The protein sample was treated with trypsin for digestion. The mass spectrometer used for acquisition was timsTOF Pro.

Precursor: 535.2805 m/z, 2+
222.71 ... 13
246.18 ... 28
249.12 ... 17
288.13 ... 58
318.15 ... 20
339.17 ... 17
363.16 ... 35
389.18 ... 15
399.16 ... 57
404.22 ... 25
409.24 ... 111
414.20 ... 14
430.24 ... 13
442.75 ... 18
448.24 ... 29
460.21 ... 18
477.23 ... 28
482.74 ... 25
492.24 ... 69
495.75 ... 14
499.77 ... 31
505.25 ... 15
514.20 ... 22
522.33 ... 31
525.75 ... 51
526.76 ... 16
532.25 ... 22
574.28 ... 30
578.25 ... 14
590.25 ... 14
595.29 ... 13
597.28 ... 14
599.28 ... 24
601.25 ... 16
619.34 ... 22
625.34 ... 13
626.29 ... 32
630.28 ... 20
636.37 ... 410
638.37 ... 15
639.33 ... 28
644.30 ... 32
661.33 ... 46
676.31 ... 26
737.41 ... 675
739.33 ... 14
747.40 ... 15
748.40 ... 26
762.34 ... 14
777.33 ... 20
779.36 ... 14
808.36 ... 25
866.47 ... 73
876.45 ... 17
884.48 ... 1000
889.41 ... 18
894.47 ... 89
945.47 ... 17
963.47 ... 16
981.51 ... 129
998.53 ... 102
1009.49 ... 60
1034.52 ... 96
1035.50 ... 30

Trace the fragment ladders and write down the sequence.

For the precursor at m/z 535.2805 in charge state 2+, the neutral mass is 1068.546 Da.

y series, read from the C-terminus, beginning at water plus a proton (19.018):
y2 246.18: +227.16 = a mass that would fit K + V
y3 409.24: +163.06 = Y
y4 522.33: +113.09 = L/I
y5 636.37: +114.04 = N
y6 737.41: +101.04 = T
y7 884.48: +147.07 = F
y8 998.53: +114.05 = N
Final y -> MH+: 71.02 = A

What the steps support is ANFTNLY<227.16>; they leave the rest open. L stands for leucine or isoleucine, which have the same mass.

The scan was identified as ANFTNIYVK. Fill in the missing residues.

227.16 Da is VK, whose residues add up to 227.163.
Calculated mass 1068.560 Da; observed 1068.546 Da.

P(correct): 99%
Marked peaks: y_2 at 246.18, NFT internal at 363.16, y_3 at 409.24, y_7^2 at 442.75, y_8^2 at 499.77, y_4 at 522.33, parent-17^2 at 526.76, y_5-17 at 619.34, y_5 at 636.37, b_6-17 at 644.30, b_6 at 661.33, y_6 at 737.41, y_7-18 at 866.47, y_7 at 884.48, y_8-17 at 981.51, y_8 at 998.53